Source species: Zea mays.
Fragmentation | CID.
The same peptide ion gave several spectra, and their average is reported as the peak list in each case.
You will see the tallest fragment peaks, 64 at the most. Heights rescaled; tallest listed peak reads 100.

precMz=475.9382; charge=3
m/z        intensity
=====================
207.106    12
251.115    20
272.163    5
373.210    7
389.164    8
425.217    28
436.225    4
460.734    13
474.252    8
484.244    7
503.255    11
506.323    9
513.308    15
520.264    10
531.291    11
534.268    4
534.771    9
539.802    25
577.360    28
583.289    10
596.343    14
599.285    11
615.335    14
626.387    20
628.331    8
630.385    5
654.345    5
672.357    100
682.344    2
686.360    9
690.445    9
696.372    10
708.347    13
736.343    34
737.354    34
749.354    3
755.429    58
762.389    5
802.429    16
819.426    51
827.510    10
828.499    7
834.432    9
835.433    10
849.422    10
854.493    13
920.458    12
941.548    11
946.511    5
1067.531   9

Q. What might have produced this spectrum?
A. SFIHNHLAFLVK (99%)

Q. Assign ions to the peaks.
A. y4 506.323 | y5 577.360 | y6 690.445 | y7 827.510 | y8 941.548 | y9^2 539.802 | y10^2 596.343 | b5 599.285 | b6 736.343 | b7 849.422 | b7^2 425.217 | b8 920.458 | b8^2 460.734 | b9 1067.531 | b9^2 534.268 | y9-NH3^2 531.291 | a2 207.106 | a6 708.347 | HNH internal 389.164 | NHLA internal 436.225

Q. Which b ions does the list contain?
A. b5, b6, b7, b8 and b9.

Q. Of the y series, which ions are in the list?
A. y4, y5, y6, y7, y8, y9 and y10.

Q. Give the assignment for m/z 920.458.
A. It is b8 at m/z 920.458: the first 8 residues (SFIHNHLA), charge 1+.